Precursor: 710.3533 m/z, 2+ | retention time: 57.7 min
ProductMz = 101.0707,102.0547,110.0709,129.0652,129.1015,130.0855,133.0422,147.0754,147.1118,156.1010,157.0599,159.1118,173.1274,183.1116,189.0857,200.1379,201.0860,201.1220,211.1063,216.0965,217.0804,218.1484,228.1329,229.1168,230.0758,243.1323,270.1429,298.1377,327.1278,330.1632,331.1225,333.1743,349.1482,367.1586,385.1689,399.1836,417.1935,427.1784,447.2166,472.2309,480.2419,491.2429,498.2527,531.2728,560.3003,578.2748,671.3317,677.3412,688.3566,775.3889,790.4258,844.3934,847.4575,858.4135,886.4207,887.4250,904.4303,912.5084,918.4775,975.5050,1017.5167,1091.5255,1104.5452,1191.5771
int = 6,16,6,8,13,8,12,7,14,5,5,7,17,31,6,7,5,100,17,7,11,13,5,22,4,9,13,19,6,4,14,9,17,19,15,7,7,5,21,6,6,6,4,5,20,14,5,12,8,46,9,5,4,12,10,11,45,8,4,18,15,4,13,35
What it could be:
  EVSSLESQLNDAK (99%)
Mods: none; Formula: C58H98N16O25; Precursor mass error: +2.2 ppm; Share of listed intensity explained: 65%; Observed mass: 1418.692 Da; Residues the ladder does not order: E1-V2
Interpreted peaks: {"101.0707": "imm. Q", "102.0547": "a1", "129.1015": "y1-H2O", "130.0855": "y1-NH3", "147.1118": "y1", "189.0857": "internal ES-CO", "200.1379": "y2-H2O", "201.1220": "a2", "211.1063": "b2-H2O", "216.0965": "internal SQ", "217.0804": "internal ES", "218.1484": "y2", "228.1329": "internal LN", "229.1168": "b2", "230.0758": "internal ND", "243.1323": "internal LE", "298.1377": "b3-H2O", "330.1632": "internal SLE", "333.1743": "y3", "385.1689": "b4-H2O", "417.1935": "internal SSLE", "447.2166": "y4", "498.2527": "b5-H2O", "560.3003": "y5", "671.3317": "y6-NH3", "688.3566": "y6", "775.3889": "y7", "886.4207": "y8-H2O", "887.4250": "y8-H2O+i", "904.4303": "y8", "1017.5167": "y9", "1104.5452": "y10", "1191.5771": "y11"}

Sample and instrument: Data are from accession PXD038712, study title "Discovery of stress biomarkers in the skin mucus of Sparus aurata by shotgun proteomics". The sample analysed here came from Sparus aurata. Sample conditions: material: skin mucus; treatment: hypoxia. Cleavage enzyme: trypsin. MS used: Q Exactive.